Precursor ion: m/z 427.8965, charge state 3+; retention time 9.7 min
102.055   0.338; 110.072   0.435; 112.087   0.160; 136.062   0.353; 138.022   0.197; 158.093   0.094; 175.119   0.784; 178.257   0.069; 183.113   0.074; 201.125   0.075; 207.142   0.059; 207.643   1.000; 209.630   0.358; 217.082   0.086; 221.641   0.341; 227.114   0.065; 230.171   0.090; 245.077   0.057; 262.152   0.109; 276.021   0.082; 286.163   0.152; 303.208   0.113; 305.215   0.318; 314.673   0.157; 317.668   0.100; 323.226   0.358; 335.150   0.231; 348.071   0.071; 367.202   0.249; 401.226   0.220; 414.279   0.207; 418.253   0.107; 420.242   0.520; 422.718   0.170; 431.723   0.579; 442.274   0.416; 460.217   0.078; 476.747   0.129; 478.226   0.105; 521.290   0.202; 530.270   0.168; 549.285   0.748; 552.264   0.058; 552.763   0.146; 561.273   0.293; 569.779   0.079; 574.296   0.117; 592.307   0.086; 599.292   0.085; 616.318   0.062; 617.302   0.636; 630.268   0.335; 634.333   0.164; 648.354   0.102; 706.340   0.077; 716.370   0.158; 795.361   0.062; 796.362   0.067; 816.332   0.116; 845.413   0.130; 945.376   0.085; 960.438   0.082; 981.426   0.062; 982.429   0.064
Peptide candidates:
  (+304.21)-DEVSESRR - 99%
Calculated mass: 1280.6645 Da
Matched intensity: 49%
Backbone bonds with an ion: 5 of 7
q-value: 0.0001
From protein: Neurofilament light polypeptide (Nefl, P08551)
Protein positions: 304-311
Species: Mus musculus
Stretches of unproven order: S4-E5, S6-R7
Ion assignments:
* 175.12 = y1
* 549.29 = b2
* 617.30 = y5-NH3
* 431.72 = y7(2+)
* 420.24 = b1
* 209.63 = y3(2+)
* 102.06 = imm E
* 305.22 = whole tag
* 367.20 = y6(2+)
* 401.23 = y3-NH3
* 521.29 = a2
* 422.72 = y7-H2O(2+)
* 530.27 = y4-NH3
* 634.33 = y5
* 112.09 = imm R-NH3
* 716.37 = y6-NH3
* 845.41 = y7-NH3
* 418.25 = y3
* 648.35 = b3
* 317.67 = y5(2+)
* 158.09 = y1-NH3
* 217.08 = internal-SE
* 460.22 = internal-SESR
* 616.32 = y5-H2O

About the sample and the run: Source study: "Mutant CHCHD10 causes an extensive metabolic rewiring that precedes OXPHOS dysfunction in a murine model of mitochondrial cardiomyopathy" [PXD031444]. The sample under study is from Mus musculus. Experimental condition: material: heart. Digestion: trypsin. Which instrument and fragmentation? Orbitrap Fusion Lumos and HCD.